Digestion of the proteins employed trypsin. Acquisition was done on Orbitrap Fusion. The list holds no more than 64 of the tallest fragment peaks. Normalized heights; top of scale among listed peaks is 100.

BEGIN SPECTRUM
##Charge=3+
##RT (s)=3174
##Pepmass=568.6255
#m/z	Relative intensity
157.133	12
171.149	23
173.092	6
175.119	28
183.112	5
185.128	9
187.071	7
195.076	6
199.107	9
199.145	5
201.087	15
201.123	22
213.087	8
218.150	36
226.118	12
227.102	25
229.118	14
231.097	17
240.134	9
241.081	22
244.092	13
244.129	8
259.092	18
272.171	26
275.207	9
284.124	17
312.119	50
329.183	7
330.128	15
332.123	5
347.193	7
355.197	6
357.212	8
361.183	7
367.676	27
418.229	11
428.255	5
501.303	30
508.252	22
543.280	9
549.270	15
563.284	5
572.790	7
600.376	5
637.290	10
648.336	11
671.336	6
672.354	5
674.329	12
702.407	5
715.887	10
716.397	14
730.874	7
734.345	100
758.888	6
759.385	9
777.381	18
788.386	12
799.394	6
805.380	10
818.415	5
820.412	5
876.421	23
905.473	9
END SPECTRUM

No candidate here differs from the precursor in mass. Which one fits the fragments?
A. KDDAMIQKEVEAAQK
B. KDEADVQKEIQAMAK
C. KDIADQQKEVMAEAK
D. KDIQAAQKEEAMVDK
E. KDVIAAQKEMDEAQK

C - KDIADQQKEVMAEAK.

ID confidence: 99%
Peak assignments: y2 218.150, b2-NH3 227.102, y2-NH3 201.123, y7 777.381, y5 549.270, y14^2 788.386, b2-H2O 226.118, y12^2 674.329, y6 648.336, y4 418.229, y8 905.473, b5 543.280, b3 357.212, b2 244.129, y10-NH3^2 572.790, y3 347.193, y13^2 730.874, y3-H2O 329.183, b6 671.336, b7 799.394